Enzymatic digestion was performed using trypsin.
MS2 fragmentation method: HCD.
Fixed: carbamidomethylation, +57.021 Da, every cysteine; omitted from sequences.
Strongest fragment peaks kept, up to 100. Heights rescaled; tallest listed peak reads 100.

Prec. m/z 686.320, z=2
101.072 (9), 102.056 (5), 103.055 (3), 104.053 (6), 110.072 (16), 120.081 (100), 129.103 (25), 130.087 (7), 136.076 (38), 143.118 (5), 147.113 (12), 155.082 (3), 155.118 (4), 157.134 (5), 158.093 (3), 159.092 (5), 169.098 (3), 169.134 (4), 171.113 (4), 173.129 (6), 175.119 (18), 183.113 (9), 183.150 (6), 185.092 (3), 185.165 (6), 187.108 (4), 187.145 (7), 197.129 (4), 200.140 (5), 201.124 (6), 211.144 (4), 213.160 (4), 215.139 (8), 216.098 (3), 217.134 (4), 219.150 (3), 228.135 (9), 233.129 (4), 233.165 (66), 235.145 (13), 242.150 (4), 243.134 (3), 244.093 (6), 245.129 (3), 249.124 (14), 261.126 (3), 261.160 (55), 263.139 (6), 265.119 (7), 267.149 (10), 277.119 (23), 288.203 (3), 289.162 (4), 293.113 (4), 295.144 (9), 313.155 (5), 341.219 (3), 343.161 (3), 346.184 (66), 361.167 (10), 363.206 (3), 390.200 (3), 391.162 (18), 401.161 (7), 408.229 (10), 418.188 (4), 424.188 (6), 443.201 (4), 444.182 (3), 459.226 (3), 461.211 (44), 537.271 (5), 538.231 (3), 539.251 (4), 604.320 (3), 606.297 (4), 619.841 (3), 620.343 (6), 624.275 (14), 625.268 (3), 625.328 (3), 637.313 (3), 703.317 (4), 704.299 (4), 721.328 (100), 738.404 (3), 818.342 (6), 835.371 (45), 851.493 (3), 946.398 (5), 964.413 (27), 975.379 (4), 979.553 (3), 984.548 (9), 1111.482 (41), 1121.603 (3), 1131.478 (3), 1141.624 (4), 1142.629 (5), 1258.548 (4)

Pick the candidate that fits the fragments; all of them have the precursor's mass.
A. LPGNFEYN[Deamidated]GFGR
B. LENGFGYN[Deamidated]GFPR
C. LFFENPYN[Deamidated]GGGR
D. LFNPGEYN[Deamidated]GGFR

The peptide is LFFENPYN[Deamidated]GGGR (C). Count of matched b and y ions: 3 for A, 3 for B, 15 for C and 4 for D.

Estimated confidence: 0.99
Fragment matches:
  102.06 immonium E
  120.08 immonium F
  136.08 immonium Y
  158.09 y(1)-NH3
  175.12 y(1)
  216.10 internal EN-CO
  233.13 internal PY-CO
  233.17 a(2)
  244.09 internal EN
  249.12 internal FE-CO
  261.13 internal PY
  261.16 b(2)
  267.15 internal FF-CO
  277.12 internal FE
  289.16 y(3)
  295.14 internal FF
  346.18 y(4)
  361.17 y(7)++
  391.16 internal FEN
  408.23 b(3)
  418.19 y(8)++
  424.19 internal FFE
  444.18 y(5)-NH3
  461.21 y(5)
  537.27 b(4)
  538.23 internal FFEN
  624.28 y(6)
  704.30 y(7)-NH3
  721.33 y(7)
  818.34 y(8)-NH3
  835.37 y(8)
  946.40 y(9)-H2O
  964.41 y(9)
  1111.48 y(10)
  1258.55 y(11)